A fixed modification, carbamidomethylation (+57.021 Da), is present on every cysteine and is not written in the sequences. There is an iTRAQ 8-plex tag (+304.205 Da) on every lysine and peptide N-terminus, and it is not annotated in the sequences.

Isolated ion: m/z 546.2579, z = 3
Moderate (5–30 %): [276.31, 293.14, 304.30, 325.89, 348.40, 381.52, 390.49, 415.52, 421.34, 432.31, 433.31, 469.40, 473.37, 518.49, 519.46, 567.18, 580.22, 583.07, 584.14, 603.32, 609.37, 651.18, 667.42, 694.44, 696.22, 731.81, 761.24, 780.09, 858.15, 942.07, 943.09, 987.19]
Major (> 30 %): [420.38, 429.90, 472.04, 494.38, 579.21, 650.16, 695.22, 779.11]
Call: DFQYEAM[Oxidation]QER
Conf.: almost certain, 99%
Other possibilities: none
Chemical formula: C63[13C]7H105N18[15N]O24S; Error: +0.8 ppm; Share of listed intensity explained: 73%; Bond coverage: 9 of 9; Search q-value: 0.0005; Order taken from the database: none
Annotation: 325.89: y5++; 390.49: y6++; 432.31: y3; 433.31: y3 M+1; 472.04: y7++; 494.38: b5++; 567.18: b2; 579.21: y4; 580.22: y4 M+1; 603.32: b7++; 609.37: y9++; 650.16: y5; 651.18: y5 M+1; 667.42: b8++; 695.22: b3; 696.22: b3 M+1; 731.81: b9++; 761.24: y6-H2O; 779.11: y6; 780.09: y6 M+1; 858.15: b4; 942.07: y7; 943.09: y7 M+1; 987.19: b5

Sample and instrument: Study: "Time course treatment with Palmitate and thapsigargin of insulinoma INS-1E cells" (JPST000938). The sample is from Rattus rattus. Enzyme: trypsin. For these measurements the instrument was LTQ Orbitrap Velos and fragmentation was done by CID. Fragment tolerance: 0.5 m/z.